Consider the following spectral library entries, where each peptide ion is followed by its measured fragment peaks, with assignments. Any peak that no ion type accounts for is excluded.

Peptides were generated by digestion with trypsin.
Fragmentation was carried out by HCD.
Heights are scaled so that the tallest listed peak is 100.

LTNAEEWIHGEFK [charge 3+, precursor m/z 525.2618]
<peaks>
1245.594 : 19 y10
1174.556 : 31 y9
1156.551 : 7 y9-H2O
1045.513 : 42 y8
1028.492 : 11 y8-NH3
1027.508 : 13 y8-H2O
916.468 : 48 y7
730.391 : 44 y6
680.320 : 10 y11++
671.808 : 7 y11-NH3++
623.301 : 26 y10++
617.306 : 94 y5
599.300 : 13 y5-H2O
587.782 : 8 y9++
578.773 : 8 y9-H2O++
523.260 : 8 y8++
514.259 : 10 y8-H2O++
480.247 : 56 y4
471.201 : 12 internal-HGEF
444.174 : 11 internal-NAEE
416.178 : 7 internal-TNAE
330.132 : 8 internal-AEE
324.131 : 22 internal-HGE
315.130 : 21 internal-NAE
311.171 : 7 b3-H2O
309.155 : 8 y5++
294.182 : 50 y2
287.136 : 14 internal-TNA
277.119 : 15 internal-EF
259.092 : 12 internal-EE
251.151 : 7 internal-IH
249.125 : 36 internal-EF-CO
216.099 : 41 internal-TN
215.140 : 46 b2
201.087 : 18 internal-AE
198.088 : 8 internal-TN-H2O
197.129 : 20 b2-H2O
195.088 : 8 internal-HG
187.145 : 100 a2
186.088 : 35 internal-NA
173.093 : 14 internal-AE-CO
159.092 : 32 immonium W
158.093 : 44 internal-NA-CO
</peaks>
ID confidence: high

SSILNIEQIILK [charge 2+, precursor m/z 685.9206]
<peaks>
1083.680 : 52 y9
970.606 : 61 y8
856.547 : 39 y7
743.469 : 63 y6
614.426 : 30 y5
288.157 : 36 b3
270.146 : 100 b3-H2O
227.176 : 27 internal-IL
199.181 : 75 internal-IL-CO
147.113 : 52 y1
</peaks>
ID confidence: high